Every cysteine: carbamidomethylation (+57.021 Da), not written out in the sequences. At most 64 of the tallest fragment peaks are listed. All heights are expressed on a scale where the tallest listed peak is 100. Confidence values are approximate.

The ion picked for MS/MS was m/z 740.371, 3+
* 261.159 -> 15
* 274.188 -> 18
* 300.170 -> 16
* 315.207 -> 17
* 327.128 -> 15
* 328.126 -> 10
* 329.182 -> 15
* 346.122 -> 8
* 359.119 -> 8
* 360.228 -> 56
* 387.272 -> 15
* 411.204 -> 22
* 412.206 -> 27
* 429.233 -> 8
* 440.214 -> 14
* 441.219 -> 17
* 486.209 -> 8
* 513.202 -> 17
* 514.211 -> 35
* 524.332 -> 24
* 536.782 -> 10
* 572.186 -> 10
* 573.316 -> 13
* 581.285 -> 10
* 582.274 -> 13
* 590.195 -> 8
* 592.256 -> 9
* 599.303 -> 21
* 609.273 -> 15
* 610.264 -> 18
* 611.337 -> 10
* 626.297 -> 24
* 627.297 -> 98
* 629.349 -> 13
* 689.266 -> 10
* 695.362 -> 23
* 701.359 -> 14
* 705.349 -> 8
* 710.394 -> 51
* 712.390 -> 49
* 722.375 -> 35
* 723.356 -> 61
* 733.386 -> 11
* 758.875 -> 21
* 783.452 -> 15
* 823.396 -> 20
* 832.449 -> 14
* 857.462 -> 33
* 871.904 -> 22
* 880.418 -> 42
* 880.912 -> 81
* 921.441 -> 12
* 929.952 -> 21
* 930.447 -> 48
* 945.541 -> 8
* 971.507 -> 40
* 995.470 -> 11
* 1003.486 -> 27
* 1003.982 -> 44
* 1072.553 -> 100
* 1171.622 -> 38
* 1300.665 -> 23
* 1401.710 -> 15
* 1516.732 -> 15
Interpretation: VLFVN(+0.98)EDTEVTNFGEHLVR (0.85) / VLFVNEDTEVTNFGEHLVR selected as M+1 (0.10)
The extra dalton could be deamidation or an isotope peak.
PTMs: deamidation on N5
Monoisotopic mass: 2218.0906 Da
Intensity explained: 48%
Bonds covered: 15 of 18
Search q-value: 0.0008
Neutral mass: 2218.091 Da
Order not fixed by the main ion series: V1-L2, G14-E15, V18-R19
Ion assignments (best match):
274.19	y2
387.27	y3
524.33	y4
710.39	y6
857.46	y7
429.23	y7(2+)
971.51	y8
1072.55	y9
536.78	y9(2+)
1171.62	y10
1300.67	y11
1401.71	y12
701.36	y12(2+)
1516.73	y13
758.88	y13(2+)
823.40	y14(2+)
880.91	y15(2+)
930.45	y16(2+)
1003.98	y17(2+)
360.23	b3
871.90	y15-18(2+)
921.44	y16-18(2+)
995.47	y17-17(2+)
261.16	internal LF
346.12	internal EDT

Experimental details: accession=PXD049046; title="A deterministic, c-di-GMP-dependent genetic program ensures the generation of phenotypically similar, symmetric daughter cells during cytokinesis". Source species: Myxococcus xanthus. The sample: material: cells; treatment: biotin 100 µM and cephalexin 35 µg/ml; time: 4 h; medium: 1% CTT liquid medium; extract: streptavidin enrichment of biotinylated proteins, on-bead tryptic digest. Digestion: trypsin. Note that the data were acquired on Orbitrap Exploris 480 with HCD fragmentation.